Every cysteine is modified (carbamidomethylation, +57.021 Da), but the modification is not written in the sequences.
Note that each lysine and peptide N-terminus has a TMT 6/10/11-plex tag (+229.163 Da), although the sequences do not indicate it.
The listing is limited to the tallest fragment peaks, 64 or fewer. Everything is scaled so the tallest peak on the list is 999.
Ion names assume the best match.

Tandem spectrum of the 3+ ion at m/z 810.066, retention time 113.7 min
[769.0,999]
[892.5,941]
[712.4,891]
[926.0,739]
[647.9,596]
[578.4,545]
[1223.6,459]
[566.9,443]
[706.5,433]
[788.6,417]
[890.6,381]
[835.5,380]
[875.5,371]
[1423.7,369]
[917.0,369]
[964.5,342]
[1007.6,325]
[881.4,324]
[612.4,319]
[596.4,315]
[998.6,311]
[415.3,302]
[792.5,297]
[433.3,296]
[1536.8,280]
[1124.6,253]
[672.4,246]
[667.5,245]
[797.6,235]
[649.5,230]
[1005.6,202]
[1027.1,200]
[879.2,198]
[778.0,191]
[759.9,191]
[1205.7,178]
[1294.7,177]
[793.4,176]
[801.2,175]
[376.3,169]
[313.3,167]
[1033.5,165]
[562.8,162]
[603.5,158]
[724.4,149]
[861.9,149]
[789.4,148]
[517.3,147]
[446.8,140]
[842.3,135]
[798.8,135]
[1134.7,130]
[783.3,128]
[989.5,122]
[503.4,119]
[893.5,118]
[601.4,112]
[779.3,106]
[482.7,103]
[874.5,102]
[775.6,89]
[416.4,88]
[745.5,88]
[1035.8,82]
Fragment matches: y1 (376.3) | y2 (433.3) | y3 (596.4) | y4 (667.5) | y5 (724.4) | y6 (835.5) | y7 (892.5) | y7 2+ (446.8) | y8 (1005.6) | y8 2+ (503.4) | y9 (1134.7) | y10 (1205.7) | y10 2+ (603.5) | y14 2+ (879.2) | b4 (672.4) | b6 (964.5) | b7 (1124.6) | b7 2+ (562.8) | b8 (1223.6) | b8 2+ (612.4) | b9 (1294.7) | b9 2+ (647.9) | b10 (1423.7) | b10 2+ (712.4) | b11 (1536.8) | b11 2+ (769.0) | b14 2+ (881.4) | b15 2+ (917.0) | b16 2+ (998.6) | b17 2+ (1027.1) | y2-H2O (415.3) | y3-H2O (578.4) | y4-H2O (649.5) | y5-H2O (706.5) | y7-H2O (874.5) | y7-NH3 (875.5) | b11-H2O 2+ (759.9) | b16-H2O 2+ (989.5) | b12-H2O 2+ or y13-H2O 2+ (788.6) | y13 2+ or b12 2+ (797.6) | y7 M+1 (893.5)
Peptide: ADQQYECVAEIGE[Dehydrated]GAYGK
Match probability: 0.65
Lower-ranked matches: other (prob. 0.35)
Precursor neutral mass: 2427.176 Da

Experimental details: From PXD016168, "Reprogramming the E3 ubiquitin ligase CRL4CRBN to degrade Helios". This one is from Homo sapiens. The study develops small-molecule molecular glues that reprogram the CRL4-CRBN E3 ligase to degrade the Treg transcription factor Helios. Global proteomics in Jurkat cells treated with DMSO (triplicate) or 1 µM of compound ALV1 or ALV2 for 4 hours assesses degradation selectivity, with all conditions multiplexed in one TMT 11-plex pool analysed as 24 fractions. The sample: run type: fraction series; strain: Jurkat; material: cells; health: T-cell acute lymphoblastic leukemia cell line; time: 4 hours; tmt channels: vehicle (DMSO) x3, ALV1 1 µM, ALV2 1 µM; fraction: 22. Enzymatic digestion was performed using trypsin. The mass spectrometer used was Orbitrap Fusion Lumos, with CID as the fragmentation method. Fragment masses are of low resolution, good to about 0.5 m/z.